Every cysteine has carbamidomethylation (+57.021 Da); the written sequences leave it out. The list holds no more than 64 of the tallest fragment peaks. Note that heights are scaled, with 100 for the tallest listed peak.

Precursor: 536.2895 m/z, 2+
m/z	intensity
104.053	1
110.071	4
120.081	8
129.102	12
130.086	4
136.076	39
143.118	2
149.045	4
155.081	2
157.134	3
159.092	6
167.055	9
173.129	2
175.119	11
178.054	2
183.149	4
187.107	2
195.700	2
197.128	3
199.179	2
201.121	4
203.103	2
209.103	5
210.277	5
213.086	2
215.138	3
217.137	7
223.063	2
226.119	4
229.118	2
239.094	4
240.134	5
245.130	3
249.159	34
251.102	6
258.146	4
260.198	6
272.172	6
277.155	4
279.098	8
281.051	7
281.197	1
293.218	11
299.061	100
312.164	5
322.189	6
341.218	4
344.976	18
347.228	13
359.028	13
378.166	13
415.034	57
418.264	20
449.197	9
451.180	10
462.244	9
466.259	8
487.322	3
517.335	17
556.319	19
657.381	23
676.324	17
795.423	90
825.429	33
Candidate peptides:
1) YIDYVASLK: 99%
Mods: none
Calculated mass: 1070.5648 Da
Share of listed intensity explained: 35%
Bonds covered: 5 of 8
From protein: Uncharacterized protein (CHLRE_02g118850v5, A8JGS4)
Protein positions: 76-84
Protein's organism: Chlamydomonas reinhardtii
Neutral mass: 1070.564 Da
Order not fixed by the main ion series: Y1-I2, D3-Y4, L8-K9
Peak labels:
260.198 → y2+
347.228 → y3+
418.264 → y4+
517.335 → y5+
795.423 → y7+
277.155 → b2+
129.102 → y1-H2O+
130.086 → y1-NH3+
201.121 → y4-NH3++
249.159 → a2+
240.134 → internal VAS-H2O
258.146 → internal VAS
378.166 → internal DYV
136.076 → immonium Y

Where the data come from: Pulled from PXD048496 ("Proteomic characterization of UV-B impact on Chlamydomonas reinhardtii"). Taxonomy: Chlamydomonas reinhardtii. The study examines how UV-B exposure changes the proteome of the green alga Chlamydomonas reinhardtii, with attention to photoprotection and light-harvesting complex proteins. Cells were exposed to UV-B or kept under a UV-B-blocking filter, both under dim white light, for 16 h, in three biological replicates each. Sample conditions: material: cells, membrane-enriched pellet; treatment: UV-B; time: 16 h; medium: High Salt Medium. Enzyme used for proteolysis: trypsin. The measurements were made on Q Exactive HF.